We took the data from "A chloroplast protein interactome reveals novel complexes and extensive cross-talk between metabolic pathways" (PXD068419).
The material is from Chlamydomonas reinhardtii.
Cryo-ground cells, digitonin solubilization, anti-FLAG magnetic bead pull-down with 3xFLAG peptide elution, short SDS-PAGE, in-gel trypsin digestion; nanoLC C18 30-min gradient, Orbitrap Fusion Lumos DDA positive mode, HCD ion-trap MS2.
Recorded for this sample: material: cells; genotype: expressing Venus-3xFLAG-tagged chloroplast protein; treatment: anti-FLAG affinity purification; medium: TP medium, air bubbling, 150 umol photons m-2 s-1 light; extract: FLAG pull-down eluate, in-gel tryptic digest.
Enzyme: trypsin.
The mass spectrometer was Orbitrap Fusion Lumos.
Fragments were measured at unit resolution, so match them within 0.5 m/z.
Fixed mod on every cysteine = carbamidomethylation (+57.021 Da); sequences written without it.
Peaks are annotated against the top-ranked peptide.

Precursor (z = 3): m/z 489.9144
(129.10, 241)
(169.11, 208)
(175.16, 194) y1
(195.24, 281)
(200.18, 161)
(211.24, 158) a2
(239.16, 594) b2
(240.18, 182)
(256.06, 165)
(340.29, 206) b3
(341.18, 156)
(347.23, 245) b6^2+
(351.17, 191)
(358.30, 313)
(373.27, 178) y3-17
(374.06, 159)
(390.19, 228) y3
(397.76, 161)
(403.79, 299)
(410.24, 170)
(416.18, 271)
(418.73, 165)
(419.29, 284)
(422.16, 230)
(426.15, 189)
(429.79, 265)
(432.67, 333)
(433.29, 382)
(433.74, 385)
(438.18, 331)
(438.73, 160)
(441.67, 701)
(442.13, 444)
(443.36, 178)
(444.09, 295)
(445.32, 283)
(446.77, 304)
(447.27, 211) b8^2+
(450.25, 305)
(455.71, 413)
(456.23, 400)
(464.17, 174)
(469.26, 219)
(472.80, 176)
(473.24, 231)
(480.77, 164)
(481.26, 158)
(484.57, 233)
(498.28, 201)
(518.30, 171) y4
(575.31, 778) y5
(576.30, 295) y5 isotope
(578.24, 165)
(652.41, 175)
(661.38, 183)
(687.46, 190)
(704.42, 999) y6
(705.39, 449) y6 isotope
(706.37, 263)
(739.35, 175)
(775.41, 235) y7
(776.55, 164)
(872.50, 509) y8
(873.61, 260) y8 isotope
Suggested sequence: THTKQPAEGQQSR (prob. 0.99)
Mods: none
Formula: C59H98N22O22
Calculated monoisotopic mass: 1466.7226 Da
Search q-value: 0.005
Protein's organism: Chlamydomonas reinhardtii
Neutral mass: 1466.721 Da
Residues whose order the peaks leave open: T1-H2, K4-Q5, Q11-S12